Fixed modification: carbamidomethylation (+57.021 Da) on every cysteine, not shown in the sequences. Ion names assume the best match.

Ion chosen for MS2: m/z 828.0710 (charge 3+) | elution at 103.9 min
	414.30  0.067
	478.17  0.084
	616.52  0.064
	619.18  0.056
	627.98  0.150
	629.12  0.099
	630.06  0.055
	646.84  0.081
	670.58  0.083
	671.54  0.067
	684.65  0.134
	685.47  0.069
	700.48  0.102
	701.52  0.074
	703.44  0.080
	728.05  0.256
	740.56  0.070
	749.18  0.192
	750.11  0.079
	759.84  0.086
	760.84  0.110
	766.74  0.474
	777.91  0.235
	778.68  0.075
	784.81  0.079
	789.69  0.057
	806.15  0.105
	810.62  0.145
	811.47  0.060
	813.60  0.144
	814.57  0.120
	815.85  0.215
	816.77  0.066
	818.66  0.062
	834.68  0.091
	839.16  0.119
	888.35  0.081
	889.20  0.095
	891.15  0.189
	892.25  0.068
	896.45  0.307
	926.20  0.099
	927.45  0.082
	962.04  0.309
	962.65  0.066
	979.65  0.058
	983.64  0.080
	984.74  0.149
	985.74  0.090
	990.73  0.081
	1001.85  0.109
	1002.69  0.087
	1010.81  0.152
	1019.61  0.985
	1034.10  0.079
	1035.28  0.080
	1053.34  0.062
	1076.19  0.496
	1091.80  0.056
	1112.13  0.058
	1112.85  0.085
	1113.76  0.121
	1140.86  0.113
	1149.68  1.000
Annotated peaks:
mz,ion
670.58,y6
646.84,y11^2
703.44,y12^2
759.84,y13^2
810.62,y14^2
839.16,y15^2
896.45,y16^2
962.04,y17^2
1019.61,y18^2
1076.19,y19^2
1149.68,y20^2
766.74,y20^3
Putative IDs:
- AIFLDMDGTILHENNQASTYTK (0.99)
Modified residues: none
Formula: C108H168N28O37S
Precursor mass error: +2.6 ppm
Intensity explained: 45%
Bonds covered: 11 of 21
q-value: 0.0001

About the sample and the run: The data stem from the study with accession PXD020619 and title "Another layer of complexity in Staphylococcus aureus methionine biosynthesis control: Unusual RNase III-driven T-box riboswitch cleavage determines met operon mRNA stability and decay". Species sampled: Staphylococcus aureus subsp. aureus str. Newman. The sample: strain: Newman; material: cells; medium: chemically defined medium without methionine; treatment: methionine addition after methionine deprivation; dose: 10 mM methionine; time: 240 min after methionine addition; method: Orbitrap Elite, label-free. The protease used was trypsin. Method used for fragmentation: CID. Fragments were measured at unit resolution, so match them within 0.5 m/z.